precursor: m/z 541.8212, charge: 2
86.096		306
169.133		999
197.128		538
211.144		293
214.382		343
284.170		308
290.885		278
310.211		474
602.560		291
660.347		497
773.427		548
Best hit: LPVIAAYAHK (fairly confident, 90%)
Modifications: none | Error: -0.5 ppm | Observed mass: 1081.628 Da | Residues whose order the peaks leave open: L1-P2, A5-A8, H9-K10
Fragment assignments:
m/z 86.10: imm(L/I)
m/z 169.13: internal PV-CO
m/z 197.13: internal PV
m/z 211.14: b(2)
m/z 284.17: y(2)
m/z 310.21: b(3)
m/z 660.35: y(6)
m/z 773.43: y(7)

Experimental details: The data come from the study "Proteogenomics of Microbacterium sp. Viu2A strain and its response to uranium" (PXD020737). The sample was sourced from Microbacterium sp. Experimental condition: strain: Viu2A. The digest was prepared with trypsin. Acquired on Q Exactive HF.